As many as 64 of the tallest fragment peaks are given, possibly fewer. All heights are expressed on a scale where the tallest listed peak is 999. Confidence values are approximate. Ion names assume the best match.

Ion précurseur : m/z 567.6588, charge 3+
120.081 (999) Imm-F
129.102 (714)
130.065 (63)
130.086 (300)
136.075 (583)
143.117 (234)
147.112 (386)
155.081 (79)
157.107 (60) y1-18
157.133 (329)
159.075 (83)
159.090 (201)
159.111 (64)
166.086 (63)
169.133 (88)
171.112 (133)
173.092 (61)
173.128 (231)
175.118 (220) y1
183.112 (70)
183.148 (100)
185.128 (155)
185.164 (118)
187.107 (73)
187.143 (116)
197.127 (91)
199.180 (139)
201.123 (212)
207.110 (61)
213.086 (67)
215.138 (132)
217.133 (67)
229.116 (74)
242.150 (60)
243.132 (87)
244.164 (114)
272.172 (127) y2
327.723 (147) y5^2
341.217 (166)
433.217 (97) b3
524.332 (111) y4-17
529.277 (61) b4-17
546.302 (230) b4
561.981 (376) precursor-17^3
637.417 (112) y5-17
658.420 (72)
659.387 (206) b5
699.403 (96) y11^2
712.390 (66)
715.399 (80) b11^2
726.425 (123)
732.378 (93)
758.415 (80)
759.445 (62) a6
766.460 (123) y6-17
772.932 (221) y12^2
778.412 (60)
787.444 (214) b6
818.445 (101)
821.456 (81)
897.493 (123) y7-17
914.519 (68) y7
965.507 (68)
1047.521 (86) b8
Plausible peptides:
1. RFEILQMELLRPR	99%
Modified residues: none
Molecular formula: C76H129N23O19S
Precursor error: -0.6 ppm
Bond coverage: 9 of 12
Precursor neutral mass: 1699.955 Da
Order not fixed by the main ion series: M7-E8, L9-R11

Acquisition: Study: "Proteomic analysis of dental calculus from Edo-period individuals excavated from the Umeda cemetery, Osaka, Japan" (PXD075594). Sample conditions: organism: Homo sapiens; material: dental calculus (archaeological). Digested with trypsin. Acquired on Q Exactive Plus with HCD.